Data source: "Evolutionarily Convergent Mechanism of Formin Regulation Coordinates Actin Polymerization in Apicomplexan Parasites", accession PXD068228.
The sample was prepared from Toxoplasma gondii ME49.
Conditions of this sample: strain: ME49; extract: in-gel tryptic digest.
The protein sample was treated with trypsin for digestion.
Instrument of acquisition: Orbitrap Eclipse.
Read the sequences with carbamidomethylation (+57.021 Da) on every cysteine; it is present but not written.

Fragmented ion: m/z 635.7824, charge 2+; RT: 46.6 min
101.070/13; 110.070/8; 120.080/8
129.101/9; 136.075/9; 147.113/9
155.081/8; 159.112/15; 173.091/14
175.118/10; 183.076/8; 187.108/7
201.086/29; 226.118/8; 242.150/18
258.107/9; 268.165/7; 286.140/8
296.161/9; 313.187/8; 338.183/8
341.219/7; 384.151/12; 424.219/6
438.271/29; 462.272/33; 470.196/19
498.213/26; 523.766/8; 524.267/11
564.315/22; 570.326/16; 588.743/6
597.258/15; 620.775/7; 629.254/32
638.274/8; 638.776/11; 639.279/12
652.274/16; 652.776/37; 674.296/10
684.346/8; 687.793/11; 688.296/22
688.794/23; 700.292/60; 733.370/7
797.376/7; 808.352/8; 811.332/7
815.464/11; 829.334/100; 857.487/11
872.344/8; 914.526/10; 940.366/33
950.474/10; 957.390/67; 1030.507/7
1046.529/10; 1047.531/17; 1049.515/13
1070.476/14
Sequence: EALQEAMCYR, very strong
Modifications: only the fixed ones
Error: +1.6 ppm
Explained intensity: 48%
Cleavages seen: 8 of 9
Protein match: Myosin F (TGME49_278870, A0A125YRU2)
Organism: Toxoplasma gondii
Measured neutral mass: 1269.550 Da
Annotation: 829.334 (y6), 957.390 (y7), 700.292 (y5), 940.366 (y7-NH3), 629.254 (y4), 201.086 (b2), 498.213 (y3), 470.196 (y7-H2O 2+), 242.150 (int(LQ)), 173.091 (a2), 1070.476 (y8), 101.070 (Imm-Q), 175.118 (y1), 136.075 (Imm-Y), 296.161 (b3-H2O), 258.107 (int(QE)), 313.187 (int(ALQ)), 183.076 (b2-H2O), 338.183 (y2), 424.219 (b4-H2O)